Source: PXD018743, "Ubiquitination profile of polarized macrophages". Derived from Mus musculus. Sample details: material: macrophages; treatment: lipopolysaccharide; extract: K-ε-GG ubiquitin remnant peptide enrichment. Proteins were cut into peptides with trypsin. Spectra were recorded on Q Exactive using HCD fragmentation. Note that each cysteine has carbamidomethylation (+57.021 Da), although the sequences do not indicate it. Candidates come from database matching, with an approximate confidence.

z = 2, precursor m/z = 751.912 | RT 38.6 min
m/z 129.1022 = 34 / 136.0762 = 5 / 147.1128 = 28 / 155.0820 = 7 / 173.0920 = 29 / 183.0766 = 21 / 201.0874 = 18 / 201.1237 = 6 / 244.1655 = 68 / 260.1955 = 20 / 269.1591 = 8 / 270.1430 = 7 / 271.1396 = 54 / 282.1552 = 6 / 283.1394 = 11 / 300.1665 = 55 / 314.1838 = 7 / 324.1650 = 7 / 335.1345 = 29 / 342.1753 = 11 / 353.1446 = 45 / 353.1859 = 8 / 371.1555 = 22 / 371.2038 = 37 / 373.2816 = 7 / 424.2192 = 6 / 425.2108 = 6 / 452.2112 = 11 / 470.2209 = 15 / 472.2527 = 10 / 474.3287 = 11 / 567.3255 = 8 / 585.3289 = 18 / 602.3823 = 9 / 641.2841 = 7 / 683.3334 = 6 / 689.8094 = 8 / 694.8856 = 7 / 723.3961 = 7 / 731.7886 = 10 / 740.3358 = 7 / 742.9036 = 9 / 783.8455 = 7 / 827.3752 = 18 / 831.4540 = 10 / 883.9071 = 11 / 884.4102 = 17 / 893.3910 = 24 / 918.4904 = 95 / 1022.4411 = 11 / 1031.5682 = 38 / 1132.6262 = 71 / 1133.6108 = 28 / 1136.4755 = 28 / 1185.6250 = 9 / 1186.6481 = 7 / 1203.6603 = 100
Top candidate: GK[+114.0429]ATISNDGATILK
Match probability: 99%
Runners-up: none
Modified residues: a diglycine remnant of ubiquitin on K2 | Formula: C63H111N19O23 | Bonds covered: 11 of 13
Ions assigned:
m/z 129.1022 = 34 y1-H2O+ / 136.0762 = 5 ? / 147.1128 = 28 y1+ / 155.0820 = 7 int. AT-H2O / 173.0920 = 29 int. AT / 183.0766 = 21 ? / 201.0874 = 18 ? / 201.1237 = 6 int. IS / 244.1655 = 68 ? / 260.1955 = 20 y2+ / 269.1591 = 8 ? / 270.1430 = 7 ? / 271.1396 = 54 ? / 282.1552 = 6 b2-H2O+ / 283.1394 = 11 b2-NH3+ / 300.1665 = 55 b2+ / 314.1838 = 7 int. K[+114.0429]A / 324.1650 = 7 ? / 335.1345 = 29 ? / 342.1753 = 11 ? / 353.1446 = 45 ? / 353.1859 = 8 ? / 371.1555 = 22 ? / 371.2038 = 37 b3+ / 373.2816 = 7 y3+ / 424.2192 = 6 ? / 425.2108 = 6 ? / 452.2112 = 11 ? / 470.2209 = 15 ? / 472.2527 = 10 b4+ / 474.3287 = 11 y4+ / 567.3255 = 8 b5-H2O+ / 585.3289 = 18 b5+ / 602.3823 = 9 y6+ / 641.2841 = 7 ? / 683.3334 = 6 ? / 689.8094 = 8 ? / 694.8856 = 7 ? / 723.3961 = 7 y13++ / 731.7886 = 10 ? / 740.3358 = 7 ? / 742.9036 = 9 precursor-H2O++ / 783.8455 = 7 ? / 827.3752 = 18 ? / 831.4540 = 10 y8+ / 883.9071 = 11 ? / 884.4102 = 17 b8-NH3+ / 893.3910 = 24 ? / 918.4904 = 95 y9+ / 1022.4411 = 11 ? / 1031.5682 = 38 y10+ / 1132.6262 = 71 y11+ / 1133.6108 = 28 ? / 1136.4755 = 28 ? / 1185.6250 = 9 y12-H2O+ / 1186.6481 = 7 y12-NH3+ / 1203.6603 = 100 y12+